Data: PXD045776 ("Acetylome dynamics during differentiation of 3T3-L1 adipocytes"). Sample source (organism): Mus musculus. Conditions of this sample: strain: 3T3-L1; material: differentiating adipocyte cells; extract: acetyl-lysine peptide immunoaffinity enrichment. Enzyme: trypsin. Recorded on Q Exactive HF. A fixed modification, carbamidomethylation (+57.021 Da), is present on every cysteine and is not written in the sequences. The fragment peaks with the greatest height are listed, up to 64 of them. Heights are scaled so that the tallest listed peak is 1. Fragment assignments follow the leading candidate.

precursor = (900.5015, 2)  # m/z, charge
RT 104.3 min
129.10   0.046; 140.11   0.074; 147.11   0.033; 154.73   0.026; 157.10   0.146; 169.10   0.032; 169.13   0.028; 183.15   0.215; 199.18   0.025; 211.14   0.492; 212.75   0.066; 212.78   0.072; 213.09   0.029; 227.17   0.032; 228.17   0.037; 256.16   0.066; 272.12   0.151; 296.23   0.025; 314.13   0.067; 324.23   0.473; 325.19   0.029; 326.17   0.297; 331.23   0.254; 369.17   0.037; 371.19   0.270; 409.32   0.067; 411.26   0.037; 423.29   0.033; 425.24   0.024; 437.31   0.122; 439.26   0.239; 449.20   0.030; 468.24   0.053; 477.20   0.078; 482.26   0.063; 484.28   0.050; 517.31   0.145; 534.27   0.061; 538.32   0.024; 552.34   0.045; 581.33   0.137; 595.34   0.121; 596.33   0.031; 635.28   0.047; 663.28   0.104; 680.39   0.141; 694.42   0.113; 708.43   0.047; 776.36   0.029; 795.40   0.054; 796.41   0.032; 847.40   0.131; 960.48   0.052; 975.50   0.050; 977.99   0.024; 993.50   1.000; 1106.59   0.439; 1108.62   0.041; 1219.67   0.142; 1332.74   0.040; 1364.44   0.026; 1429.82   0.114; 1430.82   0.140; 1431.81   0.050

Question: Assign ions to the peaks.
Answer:
147.11	y1
331.23	y2
517.31	y3
680.39	y4
795.40	y5
993.50	y7
1106.59	y8
1219.67	y9
1332.74	y10
1429.82	y11
157.10	b2
256.16	b3
371.19	b4
468.24	b5
581.33	b6
694.42	b7
975.50	y7-18
129.10	a2
228.17	a3
183.15	int(PL-28)
199.18	int(LI-28)
211.14	int(PL)
213.09	int(DP)
227.17	int(LI)
272.12	int(GVD)
314.13	int(PTD)
324.23	int(PLI)
326.17	int(DPL)
369.17	int(GVDP)
425.24	int(VDPL)
437.31	int(PLII)
439.26	int(DPLI)
477.20	int(PTDY)
534.27	int(YWK[Propionyl])
663.28	int(PTDYW)
847.40	int(PTDYWK[Propionyl])
1430.82	y11 isotope

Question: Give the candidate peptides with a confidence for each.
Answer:
1. VGVDPLIIPTDYWK[Propionyl]K - 0.90

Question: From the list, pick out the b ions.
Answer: b2, b3, b4, b5, b6 and b7.

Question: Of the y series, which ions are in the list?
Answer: y1, y2, y3, y4, y5, y7, y8, y9, y10 and y11.

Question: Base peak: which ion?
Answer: Ion y7 is the peak at m/z 993.50: the last 7 residues (PTDYWKK), charge 1+.